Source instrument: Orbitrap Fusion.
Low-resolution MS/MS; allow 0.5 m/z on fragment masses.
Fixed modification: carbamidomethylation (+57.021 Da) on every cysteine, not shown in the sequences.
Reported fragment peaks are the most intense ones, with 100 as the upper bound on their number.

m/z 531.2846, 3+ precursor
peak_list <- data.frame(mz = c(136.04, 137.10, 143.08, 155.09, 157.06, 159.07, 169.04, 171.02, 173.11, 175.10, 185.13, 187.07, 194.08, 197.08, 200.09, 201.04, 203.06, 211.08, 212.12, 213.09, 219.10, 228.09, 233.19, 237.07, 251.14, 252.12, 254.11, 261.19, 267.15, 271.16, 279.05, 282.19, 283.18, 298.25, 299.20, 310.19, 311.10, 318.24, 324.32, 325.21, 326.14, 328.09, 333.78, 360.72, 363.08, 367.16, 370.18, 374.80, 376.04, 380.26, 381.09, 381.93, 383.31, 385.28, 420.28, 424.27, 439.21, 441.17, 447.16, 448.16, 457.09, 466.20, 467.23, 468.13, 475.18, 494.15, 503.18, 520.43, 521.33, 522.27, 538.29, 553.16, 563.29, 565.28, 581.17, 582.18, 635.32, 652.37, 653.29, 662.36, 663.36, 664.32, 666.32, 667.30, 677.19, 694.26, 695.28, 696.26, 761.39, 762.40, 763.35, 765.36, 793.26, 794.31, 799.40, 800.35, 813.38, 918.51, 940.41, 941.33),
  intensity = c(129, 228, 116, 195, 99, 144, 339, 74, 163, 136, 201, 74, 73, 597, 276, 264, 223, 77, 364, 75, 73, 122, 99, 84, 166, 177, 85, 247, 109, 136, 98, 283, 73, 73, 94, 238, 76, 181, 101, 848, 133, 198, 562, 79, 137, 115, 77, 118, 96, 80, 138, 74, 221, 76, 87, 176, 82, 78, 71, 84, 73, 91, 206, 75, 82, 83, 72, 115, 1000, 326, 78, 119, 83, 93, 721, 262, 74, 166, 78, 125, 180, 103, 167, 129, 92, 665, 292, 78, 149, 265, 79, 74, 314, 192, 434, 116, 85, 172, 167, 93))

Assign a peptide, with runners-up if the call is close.
- AEEHNIVFMPVIGK[Label:13C(6)15N(2)] | confident

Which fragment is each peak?
y1 at 155.09; y2 at 212.12; y3 at 325.21; y4 at 424.27; y5 at 521.33; y6 at 652.37; y7 at 799.40; y10++ at 563.29; y13++ at 761.39; b4 at 467.23; b5 at 581.17; b6 at 694.26; b7 at 793.26; b8 at 940.41; y1-H2O at 137.10; y2-H2O at 194.08; y6-NH3 at 635.32; a5 at 553.16; a6 at 666.32; b4 M+1 at 468.13; y5 M+1 at 522.27; b5 M+1 at 582.18; y6 M+1 at 653.29; b6 M+1 at 695.28; b7 M+1 at 794.31; y7 M+1 at 800.35; b8 M+1 at 941.33

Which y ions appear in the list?
y1, y2, y3, y4, y5, y6, y7, y10 and y13.